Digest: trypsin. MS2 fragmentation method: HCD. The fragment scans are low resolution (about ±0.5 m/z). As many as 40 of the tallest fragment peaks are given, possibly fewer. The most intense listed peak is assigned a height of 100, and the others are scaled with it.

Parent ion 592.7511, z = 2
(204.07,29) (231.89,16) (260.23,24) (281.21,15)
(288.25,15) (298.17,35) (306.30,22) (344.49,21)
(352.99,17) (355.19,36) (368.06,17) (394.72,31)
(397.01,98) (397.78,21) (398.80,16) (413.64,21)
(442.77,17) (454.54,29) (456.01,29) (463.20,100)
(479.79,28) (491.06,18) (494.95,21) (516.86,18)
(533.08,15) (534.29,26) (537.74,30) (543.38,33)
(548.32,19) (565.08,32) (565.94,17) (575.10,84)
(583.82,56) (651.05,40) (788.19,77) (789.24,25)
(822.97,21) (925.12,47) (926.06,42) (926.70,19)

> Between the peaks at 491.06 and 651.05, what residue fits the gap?
Observed 159.99, residue mass 160.03, matched to cysteine (C) with carbamidomethylation.

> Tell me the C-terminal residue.
Lysine (K).

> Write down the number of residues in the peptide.
Number of residues: 10.

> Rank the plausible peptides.
1) VC[+57.0215]HHC[+57.0215]EGTGK | high

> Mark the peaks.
{"y2": 204.07, "y5": 491.06, "y6": 651.05, "y7": 788.19, "y7++": 394.72, "y8": 925.12, "y8++": 463.20, "y9++": 543.38, "b3": 397.01, "b6": 822.97, "a2": 231.89, "b4 or y9-H2O++": 534.29, "precursor-H2O++": 583.82, "y7 iso1": 789.24}

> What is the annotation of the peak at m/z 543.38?
The peak at m/z 543.38 belongs to y9++, i.e. the last 9 residues (CHHCEGTGK), charge 2+.

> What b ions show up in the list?
b3 and b6.

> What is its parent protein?
Chaperone protein DnaJ (dnaJ, P17631), residues 187 to 196.

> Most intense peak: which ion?
m/z 463.20: y8++, the last 8 residues (HHCEGTGK), charge 2+.